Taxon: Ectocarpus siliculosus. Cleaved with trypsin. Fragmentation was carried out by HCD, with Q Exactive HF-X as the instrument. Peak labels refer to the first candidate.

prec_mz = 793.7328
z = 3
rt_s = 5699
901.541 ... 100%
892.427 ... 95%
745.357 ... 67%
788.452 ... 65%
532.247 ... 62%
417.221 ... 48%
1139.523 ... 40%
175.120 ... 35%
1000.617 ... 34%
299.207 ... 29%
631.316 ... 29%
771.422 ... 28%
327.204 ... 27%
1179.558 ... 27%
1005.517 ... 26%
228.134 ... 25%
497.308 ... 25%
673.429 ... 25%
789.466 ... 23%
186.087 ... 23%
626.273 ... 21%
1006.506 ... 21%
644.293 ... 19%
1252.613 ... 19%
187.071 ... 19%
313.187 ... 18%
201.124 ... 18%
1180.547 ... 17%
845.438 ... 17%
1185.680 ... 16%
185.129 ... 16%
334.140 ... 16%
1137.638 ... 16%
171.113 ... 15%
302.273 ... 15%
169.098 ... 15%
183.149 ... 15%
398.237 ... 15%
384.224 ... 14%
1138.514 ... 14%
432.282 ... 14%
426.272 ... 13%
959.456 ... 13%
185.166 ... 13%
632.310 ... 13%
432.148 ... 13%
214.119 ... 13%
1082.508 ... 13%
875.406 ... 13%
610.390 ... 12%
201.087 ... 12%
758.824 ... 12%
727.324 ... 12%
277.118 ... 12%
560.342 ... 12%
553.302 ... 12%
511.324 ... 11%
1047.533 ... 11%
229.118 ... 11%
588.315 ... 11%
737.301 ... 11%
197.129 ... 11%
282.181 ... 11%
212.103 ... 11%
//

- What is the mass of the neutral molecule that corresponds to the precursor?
  Result 2378.177 Da; calc: (m/z − 1.00728) × 3.

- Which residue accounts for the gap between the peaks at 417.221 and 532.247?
  The separation is 115.026, consistent with aspartate (D) at residue mass 115.027.

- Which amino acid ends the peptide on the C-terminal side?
  Arginine, symbol R.

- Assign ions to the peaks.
    175.120 y1
  417.221 y4
  532.247 y5
  631.316 y6
  745.357 y7
  892.427 y8
  1005.517 y9
  1179.558 y10
  171.113 b2
  228.134 b3
  327.204 b4
  426.272 b5
  497.308 b6
  610.390 b7
  875.406 y8-NH3
  299.207 a4
  214.119 internal GGV
  313.187 internal GGVV

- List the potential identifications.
    LGGVVAIAAATEM(ox)C(pam)LFNVDGGQR (0.90)

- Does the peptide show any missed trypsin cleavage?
  It has none.

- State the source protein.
  Prohibitin (Phb1, D7FVV6), residues 12 to 34.